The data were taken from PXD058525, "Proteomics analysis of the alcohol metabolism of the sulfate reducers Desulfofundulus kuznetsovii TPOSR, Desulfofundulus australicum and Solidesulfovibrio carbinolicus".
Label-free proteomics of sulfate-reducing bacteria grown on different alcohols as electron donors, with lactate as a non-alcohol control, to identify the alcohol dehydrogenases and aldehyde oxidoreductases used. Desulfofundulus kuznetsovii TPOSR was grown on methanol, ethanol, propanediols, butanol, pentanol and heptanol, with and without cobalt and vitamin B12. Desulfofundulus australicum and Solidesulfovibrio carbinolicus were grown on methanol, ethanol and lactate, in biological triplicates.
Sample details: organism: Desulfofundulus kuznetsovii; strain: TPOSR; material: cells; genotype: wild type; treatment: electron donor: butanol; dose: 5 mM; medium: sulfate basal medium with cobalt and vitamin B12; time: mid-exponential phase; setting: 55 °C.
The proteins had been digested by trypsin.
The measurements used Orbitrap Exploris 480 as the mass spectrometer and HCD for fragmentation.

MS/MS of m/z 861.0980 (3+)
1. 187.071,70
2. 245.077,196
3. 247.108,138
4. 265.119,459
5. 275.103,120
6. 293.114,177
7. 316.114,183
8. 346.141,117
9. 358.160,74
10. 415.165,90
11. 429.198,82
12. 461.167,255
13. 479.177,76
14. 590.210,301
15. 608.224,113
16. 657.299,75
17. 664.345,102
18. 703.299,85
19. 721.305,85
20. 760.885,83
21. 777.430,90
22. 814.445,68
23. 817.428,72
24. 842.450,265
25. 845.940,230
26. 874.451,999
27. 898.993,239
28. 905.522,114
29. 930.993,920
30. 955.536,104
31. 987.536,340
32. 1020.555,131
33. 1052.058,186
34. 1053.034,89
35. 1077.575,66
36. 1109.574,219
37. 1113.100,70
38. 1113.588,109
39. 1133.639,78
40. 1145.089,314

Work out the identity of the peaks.
y15++ at 874.451, y16++ at 930.993, a2 at 265.119, y17++ at 987.536, y20++ at 1145.089, b5-H2O at 590.210, y15-CH4SO++ at 842.450, b4-H2O at 461.167, y16-CH4SO++ at 898.993, y14++ at 845.940, y19++ at 1109.574, internal DE at 245.077, y18++ at 1052.058, internal ADE at 316.114, b2 at 293.114, y8 at 1020.555, b2-H2O at 275.103, b3-H2O at 346.141, y7 at 905.522, b5 at 608.224, y17-CH4SO++ at 955.536, y5 at 664.345, y6 at 777.430, b6-H2O at 703.299, b6 at 721.305, y12++ at 760.885, internal ADEI at 429.198, y9 at 1133.639, b4 at 479.177, internal DEI at 358.160, y13++ at 817.428, internal AD at 187.071, y19-CH4SO++ at 1077.575

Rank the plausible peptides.
* EYADEILGGLEEELDKIM[+15.9949]TQIR (99%)

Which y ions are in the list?
y5, y6, y7, y8, y9, y12, y13, y14, y15, y16, y17, y18, y19 and y20.